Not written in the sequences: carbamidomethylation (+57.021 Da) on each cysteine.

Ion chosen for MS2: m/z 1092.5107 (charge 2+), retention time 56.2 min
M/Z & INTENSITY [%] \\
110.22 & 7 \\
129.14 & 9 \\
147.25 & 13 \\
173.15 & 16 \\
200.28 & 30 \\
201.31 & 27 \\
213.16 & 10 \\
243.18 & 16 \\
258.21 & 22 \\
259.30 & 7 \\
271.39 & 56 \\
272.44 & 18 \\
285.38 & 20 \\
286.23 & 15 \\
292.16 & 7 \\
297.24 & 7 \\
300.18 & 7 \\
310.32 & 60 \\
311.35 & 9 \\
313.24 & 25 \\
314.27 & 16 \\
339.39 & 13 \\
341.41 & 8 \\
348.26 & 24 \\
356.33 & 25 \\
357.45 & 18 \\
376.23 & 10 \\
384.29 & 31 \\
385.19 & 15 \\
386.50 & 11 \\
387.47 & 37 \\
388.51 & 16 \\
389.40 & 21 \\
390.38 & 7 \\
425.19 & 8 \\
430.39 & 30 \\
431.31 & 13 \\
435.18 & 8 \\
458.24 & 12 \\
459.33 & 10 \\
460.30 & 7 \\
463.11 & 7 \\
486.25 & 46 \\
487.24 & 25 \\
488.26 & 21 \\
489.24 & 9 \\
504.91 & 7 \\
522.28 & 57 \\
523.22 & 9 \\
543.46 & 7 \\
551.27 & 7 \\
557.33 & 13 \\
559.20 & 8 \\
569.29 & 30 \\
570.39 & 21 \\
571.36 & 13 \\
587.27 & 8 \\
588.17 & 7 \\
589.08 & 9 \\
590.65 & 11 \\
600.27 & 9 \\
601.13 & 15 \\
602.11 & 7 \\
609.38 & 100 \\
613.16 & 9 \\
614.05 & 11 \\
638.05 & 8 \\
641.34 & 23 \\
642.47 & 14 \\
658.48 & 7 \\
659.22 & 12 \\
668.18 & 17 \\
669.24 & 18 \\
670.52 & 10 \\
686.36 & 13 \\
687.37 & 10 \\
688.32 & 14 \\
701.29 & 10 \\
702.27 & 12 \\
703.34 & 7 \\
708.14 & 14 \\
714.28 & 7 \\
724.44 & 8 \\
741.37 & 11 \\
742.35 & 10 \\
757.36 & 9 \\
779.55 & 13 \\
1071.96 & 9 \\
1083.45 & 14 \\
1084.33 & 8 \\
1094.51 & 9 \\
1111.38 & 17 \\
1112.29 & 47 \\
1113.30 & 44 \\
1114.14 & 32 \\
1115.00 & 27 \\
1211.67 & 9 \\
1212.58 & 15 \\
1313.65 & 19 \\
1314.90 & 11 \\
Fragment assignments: imm(H) (110.22); y1-H2O (129.14); y1 (147.25); a2 (173.15); y2-H2O (292.16); y2 (310.32); b3 (348.26); y3 (425.19); b5-H2O (486.25); y4 (522.28); y4 iso1 (523.22); y5 (609.38); b6 (641.34); a7 (714.28); b7-H2O (724.44); y7 (779.55); prec-H2O^2 (1083.45)
Top hit: TVFVGHTGDCMSLAVSPDYK (0.99)
Calculated mass: 2183.0027 Da | Precursor mass error: +1.9 ppm | Backbone bonds with an ion: 8 of 19 | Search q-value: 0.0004 | Species: Mus musculus | Observed mass: 2183.007 Da | Order not fixed by the main ion series: T1-F3, V4-H6, T7-L13, A14-V15

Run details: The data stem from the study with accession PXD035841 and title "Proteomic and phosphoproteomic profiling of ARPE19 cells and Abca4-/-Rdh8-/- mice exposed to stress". The study's record names Homo sapiens and Mus musculus. Experimental condition: genotype: Abca4-/-Rdh8-/- double knockout; material: retina. Enzymatic digestion was performed using trypsin. Fragmentation by HCD; spectra measured on Orbitrap Fusion Lumos. Fragment masses are of low resolution, good to about 0.5 m/z.